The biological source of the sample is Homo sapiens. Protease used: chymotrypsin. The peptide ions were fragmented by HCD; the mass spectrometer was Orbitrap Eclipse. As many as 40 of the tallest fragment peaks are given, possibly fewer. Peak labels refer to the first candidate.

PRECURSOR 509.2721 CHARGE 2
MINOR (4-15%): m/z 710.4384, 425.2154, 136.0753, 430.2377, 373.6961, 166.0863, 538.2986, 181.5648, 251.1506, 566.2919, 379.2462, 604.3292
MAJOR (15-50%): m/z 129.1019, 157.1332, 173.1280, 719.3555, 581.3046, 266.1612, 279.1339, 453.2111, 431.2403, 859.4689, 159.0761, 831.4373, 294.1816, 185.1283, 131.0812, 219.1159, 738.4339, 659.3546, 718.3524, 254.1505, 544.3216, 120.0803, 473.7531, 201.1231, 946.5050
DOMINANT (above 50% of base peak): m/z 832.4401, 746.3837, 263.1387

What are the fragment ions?
166.0863,y1 +F
294.1816,y2 +K
431.2403,y3 +H
544.3216,y4 +L
659.3546,y5 +D
746.3837,y6 +S
373.6961,y6++
859.4689,y7 +L
430.2377,y7++
946.5050,y8 +S
473.7531,y8++
159.0761,b2 +AS
254.1505,b3-H2O
131.0812,a2
379.2462,int. LHK
453.2111,int. SDLH
120.0803,immonium F

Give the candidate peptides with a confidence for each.
ASLSDLHKF
ID confidence: 99%

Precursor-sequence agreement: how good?
The theoretical m/z is 509.2718, which gives an error of +0.5 ppm.

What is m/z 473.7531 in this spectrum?
m/z: 473.7531 | Ion: y8++ | Description: the last 8 residues (SLSDLHKF), charge 2+

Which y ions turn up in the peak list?
y1, y2, y3, y4, y5, y6, y7 and y8.

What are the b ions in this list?
b2.